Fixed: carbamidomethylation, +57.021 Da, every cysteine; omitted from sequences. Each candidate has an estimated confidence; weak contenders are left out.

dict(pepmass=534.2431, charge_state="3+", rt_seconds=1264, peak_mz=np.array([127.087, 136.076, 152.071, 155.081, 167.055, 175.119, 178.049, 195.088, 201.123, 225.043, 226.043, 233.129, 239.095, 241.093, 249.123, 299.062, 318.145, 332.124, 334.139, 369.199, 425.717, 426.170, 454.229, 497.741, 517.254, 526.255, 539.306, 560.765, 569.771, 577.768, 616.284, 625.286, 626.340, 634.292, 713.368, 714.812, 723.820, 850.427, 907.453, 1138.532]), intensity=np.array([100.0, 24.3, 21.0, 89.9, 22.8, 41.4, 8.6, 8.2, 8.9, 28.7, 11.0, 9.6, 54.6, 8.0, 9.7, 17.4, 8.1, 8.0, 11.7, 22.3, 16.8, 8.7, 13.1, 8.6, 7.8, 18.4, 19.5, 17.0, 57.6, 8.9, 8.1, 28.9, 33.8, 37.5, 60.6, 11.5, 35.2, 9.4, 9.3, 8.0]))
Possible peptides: no confident match
Neutral mass: 1599.707 Da

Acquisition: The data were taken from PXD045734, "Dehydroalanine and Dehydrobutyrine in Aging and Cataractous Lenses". The specimen is from Homo sapiens. Experimental condition: material: lens fiber cells; extract: urea-insoluble fraction; lens region: cortex. Peptides were generated by digestion with trypsin. How were the spectra acquired? On Q Exactive, using HCD.